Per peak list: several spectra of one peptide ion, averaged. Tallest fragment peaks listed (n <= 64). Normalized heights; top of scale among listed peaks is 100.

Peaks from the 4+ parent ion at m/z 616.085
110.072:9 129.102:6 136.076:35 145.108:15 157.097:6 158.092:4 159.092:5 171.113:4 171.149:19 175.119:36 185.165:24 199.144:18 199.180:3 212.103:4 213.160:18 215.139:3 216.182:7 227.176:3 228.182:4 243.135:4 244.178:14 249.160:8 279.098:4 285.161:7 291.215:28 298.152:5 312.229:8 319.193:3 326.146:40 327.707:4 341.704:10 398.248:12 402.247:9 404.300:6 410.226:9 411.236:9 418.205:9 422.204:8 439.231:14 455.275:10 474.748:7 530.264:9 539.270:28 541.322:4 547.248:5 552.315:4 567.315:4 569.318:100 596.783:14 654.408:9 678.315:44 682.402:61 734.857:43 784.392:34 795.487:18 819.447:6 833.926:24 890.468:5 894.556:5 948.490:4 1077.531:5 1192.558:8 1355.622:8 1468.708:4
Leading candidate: [iTRAQ4plex]-VPGGNILVVLYDEEK[iTRAQ4plex]EQDR
ID confidence: 99%
Other contenders: none
Modified residues: an iTRAQ 4-plex tag on the N-terminus and an iTRAQ 4-plex tag on K15 | Molecular formula: C103[13C]6H177N27[15N]2O35 | Theoretical neutral mass: 2460.3104 Da | Cleavages seen: 16 of 18 | Source protein: Profilin (Pfn, Q8I2J4) | Protein positions: 134-152 | Residues whose order the peaks leave open: P2-G3, Q17-D18
Fragment matches:
- Imm-Y, 136.08
- whole tag, 145.11
- y1-NH3, 158.09
- int VV-CO, 171.15
- y1, 175.12
- int LV-CO, 185.17
- int VV, 199.14
- int IL-CO, 199.18
- int PGG, 212.10
- int LV, 213.16
- a1, 216.18
- int IL, 227.18
- b1, 244.18
- int YD, 279.10
- int GNI, 285.16
- int LVV, 312.23
- int PGGN, 326.15
- b3, 398.25
- int EK[iTRAQ4plex], 402.25
- y5^2, 410.23
- y3, 418.21
- int PGGNI, 439.23
- b4, 455.28
- y6^2, 474.75
- y7-H2O^2, 530.26
- y7^2, 539.27
- a5, 541.32
- y4, 547.25
- int PGGNIL, 552.32
- b5, 569.32
- y8^2, 596.78
- a6, 654.41
- y9^2, 678.32
- b6, 682.40
- y10^2, 734.86
- y11^2, 784.39
- b7, 795.49
- y5, 819.45
- y12^2, 833.93
- y13^2, 890.47
- b8, 894.56
- y6, 948.49
- y7, 1077.53
- y8, 1192.56
- y9, 1355.62
- y10, 1468.71

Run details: Sample species: Plasmodium falciparum. Method used for fragmentation: HCD.